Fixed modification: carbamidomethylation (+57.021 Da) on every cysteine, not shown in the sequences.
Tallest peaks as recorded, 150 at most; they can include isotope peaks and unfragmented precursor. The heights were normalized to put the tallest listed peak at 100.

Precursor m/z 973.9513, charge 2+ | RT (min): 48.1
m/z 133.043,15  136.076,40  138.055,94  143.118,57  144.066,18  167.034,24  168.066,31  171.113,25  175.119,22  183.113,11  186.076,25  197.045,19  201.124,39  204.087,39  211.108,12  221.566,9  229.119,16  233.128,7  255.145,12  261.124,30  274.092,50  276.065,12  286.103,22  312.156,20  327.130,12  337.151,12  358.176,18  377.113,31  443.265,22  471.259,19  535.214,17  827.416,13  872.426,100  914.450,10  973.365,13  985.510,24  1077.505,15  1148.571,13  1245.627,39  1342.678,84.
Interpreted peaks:
| m/z | ion |
|---|---|
| 175.119 | y1 |
| 872.426 | y8 |
| 985.510 | y9 |
| 1148.571 | y10 |
| 1245.627 | y11 |
| 1342.678 | y12 |
| 229.119 | b2 |
| 255.145 | y2-NH3 |
| 211.108 | b2-H2O |
| 312.156 | b3-H2O |
| 201.124 | a2 |
| 358.176 | int. PPY |
| 377.113 | int. TCD |
| 471.259 | int. PPYI |
| 133.043 | imm(C(cam)) |
| 136.076 | imm(Y) |
Peptide candidates:
1. EVTCDPPYIPN(-nh3)GVYSPR | very low, 35%

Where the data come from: This one is from Equus caballus. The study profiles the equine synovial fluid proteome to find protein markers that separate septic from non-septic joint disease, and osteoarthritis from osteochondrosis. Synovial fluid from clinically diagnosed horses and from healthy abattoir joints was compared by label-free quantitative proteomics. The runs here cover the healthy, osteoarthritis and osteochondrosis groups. Sample details: material: synovial fluid; health: healthy; collection: post mortem, abattoir; extract: ProteoMiner low-abundance protein enrichment, on-bead tryptic digest. Proteolytic enzyme: trypsin. Instrument for these spectra: Q Exactive.